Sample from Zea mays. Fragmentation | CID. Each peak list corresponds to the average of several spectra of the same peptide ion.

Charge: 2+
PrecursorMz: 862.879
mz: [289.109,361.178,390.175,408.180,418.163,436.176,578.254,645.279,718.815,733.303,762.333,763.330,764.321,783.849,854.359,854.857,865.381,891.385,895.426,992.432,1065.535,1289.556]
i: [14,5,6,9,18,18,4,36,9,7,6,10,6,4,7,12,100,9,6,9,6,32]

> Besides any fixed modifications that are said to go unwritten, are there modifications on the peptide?
No reportable modification.

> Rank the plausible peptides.
SNSFPEATQWSEGER
Assignment confidence: 99%

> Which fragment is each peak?
* 289.109 = b3
* 361.178 = y3
* 408.180 = a4
* 418.163 = b4-18
* 436.176 = b4
* 645.279 = y11^2+
* 718.815 = y12^2+
* 733.303 = b7
* 762.333 = y13^2+
* 763.330 = y6
* 764.321 = y6 13C
* 854.359 = p-17^2+
* 854.857 = p-17^2+ 13C
* 891.385 = y7
* 992.432 = y8
* 1289.556 = y11

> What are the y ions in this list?
y3, y6, y7, y8, y11, y12 and y13.

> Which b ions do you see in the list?
b3, b4 and b7.

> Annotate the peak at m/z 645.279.
m/z 645.279: y11^2+, the last 11 residues (PEATQWSEGER), charge 2+.